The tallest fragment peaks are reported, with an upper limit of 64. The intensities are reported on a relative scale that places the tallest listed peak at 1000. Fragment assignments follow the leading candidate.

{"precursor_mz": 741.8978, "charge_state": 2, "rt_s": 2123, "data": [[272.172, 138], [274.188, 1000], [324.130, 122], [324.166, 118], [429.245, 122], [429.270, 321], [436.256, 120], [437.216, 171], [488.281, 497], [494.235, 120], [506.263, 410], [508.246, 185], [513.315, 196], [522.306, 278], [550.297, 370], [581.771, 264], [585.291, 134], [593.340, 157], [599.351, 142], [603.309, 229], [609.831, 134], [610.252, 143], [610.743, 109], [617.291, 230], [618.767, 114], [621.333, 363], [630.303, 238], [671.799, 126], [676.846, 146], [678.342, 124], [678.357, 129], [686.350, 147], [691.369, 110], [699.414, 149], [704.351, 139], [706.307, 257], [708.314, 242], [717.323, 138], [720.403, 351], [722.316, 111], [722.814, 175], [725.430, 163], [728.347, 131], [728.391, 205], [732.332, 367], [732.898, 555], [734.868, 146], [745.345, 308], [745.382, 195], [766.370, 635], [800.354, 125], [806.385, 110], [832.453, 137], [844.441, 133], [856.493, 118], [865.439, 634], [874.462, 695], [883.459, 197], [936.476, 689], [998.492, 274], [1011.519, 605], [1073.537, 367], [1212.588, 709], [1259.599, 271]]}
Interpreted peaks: 488.281 (y4); 603.309 (y5 +D); 704.351 (y6 +T); 874.462 (y8 +GL); 1011.519 (y9 +H); 506.263 (y9++); 686.350 (y6-H2O); 676.846 (y13-NH3++); 732.898 (p-H2O++); 324.166 (int SVH)
Candidate peptides:
1. ITASVHGLTDIAER	0.85
Formula: C63H107N19O22; Monoisotopic mass: 1481.7838 Da; Intensity explained: 21%; Specificity: one end was not made by the enzyme; Stretches of unproven order: I1-V5, G7-L8, I11-R14

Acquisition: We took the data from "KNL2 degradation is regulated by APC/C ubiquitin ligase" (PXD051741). Sample source (organism): Arabidopsis thaliana. Sample conditions: extract: IgG bead affinity purification, in-gel tryptic digest. Proteolysis: trypsin. Spectra from maXis.